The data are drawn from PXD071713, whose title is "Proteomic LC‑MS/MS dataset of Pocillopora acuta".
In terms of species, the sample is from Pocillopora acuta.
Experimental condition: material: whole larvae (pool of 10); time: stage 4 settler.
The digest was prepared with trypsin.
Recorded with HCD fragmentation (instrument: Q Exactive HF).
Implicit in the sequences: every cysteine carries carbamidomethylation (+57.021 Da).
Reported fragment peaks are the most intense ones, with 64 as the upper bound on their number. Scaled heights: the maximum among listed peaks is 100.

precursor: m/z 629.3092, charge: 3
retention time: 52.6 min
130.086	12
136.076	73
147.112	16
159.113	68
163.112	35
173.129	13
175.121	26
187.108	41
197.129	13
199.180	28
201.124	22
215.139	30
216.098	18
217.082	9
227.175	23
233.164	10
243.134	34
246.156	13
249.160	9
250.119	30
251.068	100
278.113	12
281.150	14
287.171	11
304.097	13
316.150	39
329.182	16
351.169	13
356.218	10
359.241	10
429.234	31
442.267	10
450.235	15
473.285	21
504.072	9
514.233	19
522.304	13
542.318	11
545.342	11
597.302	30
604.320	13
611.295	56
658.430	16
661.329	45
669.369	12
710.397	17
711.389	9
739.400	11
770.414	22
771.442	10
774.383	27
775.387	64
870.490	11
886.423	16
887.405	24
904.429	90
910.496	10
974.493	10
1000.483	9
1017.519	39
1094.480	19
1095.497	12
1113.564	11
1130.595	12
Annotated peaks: y1 147.112, y3 351.169, y4 514.233, y6 774.383, y8 974.493, y15^2 886.423, b2 278.113, y1-NH3 130.086, y3-CH4SO 287.171, y4-CH4SO 450.235, y5-CH4SO 597.302, y8-CH4SO 910.496, b10-NH3 1095.497, a2 250.119, imm(Y) 136.076
Suggested sequence: NYSEFSLASLLFYGM(+15.99)K - 0.90
Modifications: oxidation on M15; Formula: C88H128N18O26S; Precursor error: +4.8 ppm; Bond coverage: 7 of 15; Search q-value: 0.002; Observed mass: 1884.906 Da; Stretches of unproven order: S3-A8, S9-L10, L11-F12, G14-M15